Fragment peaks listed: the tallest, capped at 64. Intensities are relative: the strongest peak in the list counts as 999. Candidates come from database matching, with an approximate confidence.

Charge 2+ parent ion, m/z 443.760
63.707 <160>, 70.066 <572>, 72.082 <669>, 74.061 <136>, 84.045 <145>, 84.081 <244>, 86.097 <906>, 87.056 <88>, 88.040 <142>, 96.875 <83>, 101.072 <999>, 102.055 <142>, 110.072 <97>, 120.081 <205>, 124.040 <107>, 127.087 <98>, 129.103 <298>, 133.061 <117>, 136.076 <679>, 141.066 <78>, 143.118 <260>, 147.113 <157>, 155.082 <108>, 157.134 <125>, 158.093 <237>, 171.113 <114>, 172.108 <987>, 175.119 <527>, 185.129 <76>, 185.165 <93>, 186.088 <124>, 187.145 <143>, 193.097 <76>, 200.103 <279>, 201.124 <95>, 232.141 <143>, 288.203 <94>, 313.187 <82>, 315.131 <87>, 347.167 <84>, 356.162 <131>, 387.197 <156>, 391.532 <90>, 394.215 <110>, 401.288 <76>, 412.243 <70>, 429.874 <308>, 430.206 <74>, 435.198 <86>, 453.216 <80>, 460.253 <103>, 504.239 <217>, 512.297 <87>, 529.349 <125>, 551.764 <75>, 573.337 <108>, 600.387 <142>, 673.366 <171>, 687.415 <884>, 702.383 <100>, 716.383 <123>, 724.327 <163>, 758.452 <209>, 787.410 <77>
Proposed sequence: (+57.02)-AASAQLLR - 0.80
Ions assigned: 101.07 = a1; 172.11 = a2; 86.10 = imm L/I; 687.42 = y6; 175.12 = y1; 200.10 = b2; 158.09 = y1-NH3; 758.45 = y7; 84.05 = imm Q-NH3; 600.39 = y5; 529.35 = y4; 288.20 = y2; 313.19 = int(AQL); 401.29 = y3

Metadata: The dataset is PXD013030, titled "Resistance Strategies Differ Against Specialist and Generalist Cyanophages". The sample: organism: Synechococcus; treatment: cyanophage infection. For digestion, trypsin was used. The fragmentation method was HCD, and the measurements were made on Q Exactive.